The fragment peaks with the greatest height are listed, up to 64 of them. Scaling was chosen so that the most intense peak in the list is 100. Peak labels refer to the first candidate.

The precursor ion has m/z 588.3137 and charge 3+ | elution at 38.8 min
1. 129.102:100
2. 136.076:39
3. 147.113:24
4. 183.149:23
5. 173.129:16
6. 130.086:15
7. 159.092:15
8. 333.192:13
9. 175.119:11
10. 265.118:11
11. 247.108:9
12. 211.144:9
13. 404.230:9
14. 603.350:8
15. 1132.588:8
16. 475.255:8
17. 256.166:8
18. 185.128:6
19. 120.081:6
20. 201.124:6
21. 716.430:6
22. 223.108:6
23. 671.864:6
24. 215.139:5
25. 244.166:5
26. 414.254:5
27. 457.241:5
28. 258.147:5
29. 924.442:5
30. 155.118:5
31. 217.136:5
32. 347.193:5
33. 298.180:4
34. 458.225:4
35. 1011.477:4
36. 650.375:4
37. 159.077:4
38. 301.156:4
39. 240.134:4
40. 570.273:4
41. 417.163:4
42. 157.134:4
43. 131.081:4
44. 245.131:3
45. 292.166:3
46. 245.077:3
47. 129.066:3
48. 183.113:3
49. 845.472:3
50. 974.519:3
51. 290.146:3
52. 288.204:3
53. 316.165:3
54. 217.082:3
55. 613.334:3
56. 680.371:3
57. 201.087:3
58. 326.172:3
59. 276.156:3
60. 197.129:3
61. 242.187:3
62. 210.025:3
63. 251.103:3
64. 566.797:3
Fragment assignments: 147.11 is y1 +K | 276.16 is y2 +E | 347.19 is y3 +A | 475.26 is y4 +Q | 603.35 is y5 +K | 716.43 is y6 +I | 845.47 is y7 +E | 974.52 is y8 +E | 1132.59 is y10 +SA | 566.80 is y10^2 | 671.86 is y12^2 +PL | 129.10 is y1-H2O | 130.09 is y1-NH3 | 258.15 is y2-H2O | 457.24 is y4-H2O | 458.23 is y4-NH3 | 613.33 is b5-H2O | 265.12 is a2 | 417.16 is internal SAEE | 136.08 is imm. Y
Proposed peptide: EYKPLSAEEIKQAEK - firm
Formula: C78H127N19O27; Error: +2.5 ppm; Matched intensity: 51%; Cleavages seen: 10 of 14; Organism: Treponema denticola; Measured neutral mass: 1761.919 Da; Order taken from the database: E1-K3, P4-L5, S6-A7

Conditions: Source species: Treponema denticola ATCC 35405. Peptides were generated by digestion with trypsin. What were the spectra measured on? Q Exactive.